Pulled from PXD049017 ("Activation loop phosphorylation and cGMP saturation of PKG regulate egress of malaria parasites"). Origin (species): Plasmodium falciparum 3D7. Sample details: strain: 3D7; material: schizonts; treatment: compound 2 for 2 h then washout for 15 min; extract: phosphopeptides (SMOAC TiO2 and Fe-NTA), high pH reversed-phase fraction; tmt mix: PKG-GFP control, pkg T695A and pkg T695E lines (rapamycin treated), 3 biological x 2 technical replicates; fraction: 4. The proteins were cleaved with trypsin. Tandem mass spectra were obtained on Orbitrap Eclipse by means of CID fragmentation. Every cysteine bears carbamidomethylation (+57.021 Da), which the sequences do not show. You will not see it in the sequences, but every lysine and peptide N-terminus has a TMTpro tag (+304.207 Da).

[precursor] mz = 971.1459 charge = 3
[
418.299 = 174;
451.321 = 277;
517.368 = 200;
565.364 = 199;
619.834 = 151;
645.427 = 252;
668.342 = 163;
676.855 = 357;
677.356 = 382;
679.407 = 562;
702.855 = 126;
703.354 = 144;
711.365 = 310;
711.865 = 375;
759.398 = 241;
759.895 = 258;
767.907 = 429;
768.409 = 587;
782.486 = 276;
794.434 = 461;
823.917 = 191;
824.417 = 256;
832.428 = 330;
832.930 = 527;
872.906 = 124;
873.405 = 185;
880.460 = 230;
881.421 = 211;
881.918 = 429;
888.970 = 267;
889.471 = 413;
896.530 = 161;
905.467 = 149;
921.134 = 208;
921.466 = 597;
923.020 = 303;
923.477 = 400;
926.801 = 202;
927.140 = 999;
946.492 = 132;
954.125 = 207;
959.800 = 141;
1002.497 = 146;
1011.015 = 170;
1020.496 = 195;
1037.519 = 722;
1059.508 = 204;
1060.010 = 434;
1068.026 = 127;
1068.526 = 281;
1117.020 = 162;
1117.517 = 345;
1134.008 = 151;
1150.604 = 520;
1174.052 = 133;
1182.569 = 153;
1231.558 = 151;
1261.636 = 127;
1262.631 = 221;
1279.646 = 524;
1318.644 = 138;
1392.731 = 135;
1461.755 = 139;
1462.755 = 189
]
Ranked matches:
  LVQHNNNNNS[+79.9663]IELNEDNNK (very high)
Modifications: phosphorylation on S10 | Mass error: +1.4 ppm | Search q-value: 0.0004 | Source protein: Selenide water dikinase, putative (PF3D7_0910400, Q8I348) | Organism: Plasmodium falciparum | Observed mass: 2910.416 Da
Annotated peaks: 418.30 = b1+; 451.32 = y1+; 517.37 = b2+; 565.36 = y2+; 619.83 = b8++; 645.43 = b3+; 668.34 = b9-NH3++; 676.86 = b9++; 677.36 = b9++ iso1; 679.41 = y3+; 711.37 = b10-H3PO4++; 711.87 = b10-H3PO4++ iso1; 767.91 = b11-H3PO4++; 768.41 = b11-H3PO4++ iso1; 782.49 = b4+; 794.43 = y4+; 832.43 = b12-H3PO4++; 832.93 = b12-H3PO4++ iso1; 872.91 = b12-NH3++; 873.41 = b12-NH3++ iso1; 881.42 = b12++; 881.92 = b12++ iso1; 888.97 = b13-H3PO4++; 889.47 = b13-H3PO4++ iso1; 896.53 = b5+; 905.47 = y5-H2O+; 923.48 = y5+; 1020.50 = y6-NH3+; 1037.52 = y6+; 1059.51 = b15++; 1060.01 = b15++ iso1; 1068.03 = b16-H3PO4++; 1068.53 = b16-H3PO4++ iso1; 1117.02 = b16++; 1117.52 = b16++ iso1; 1134.01 = y16++; 1150.60 = y7+; 1261.64 = y8-H2O+; 1262.63 = y8-NH3+; 1279.65 = y8+; 1392.73 = y9+; 1461.76 = y10-H3PO4+; 1462.76 = y10-H3PO4+ iso1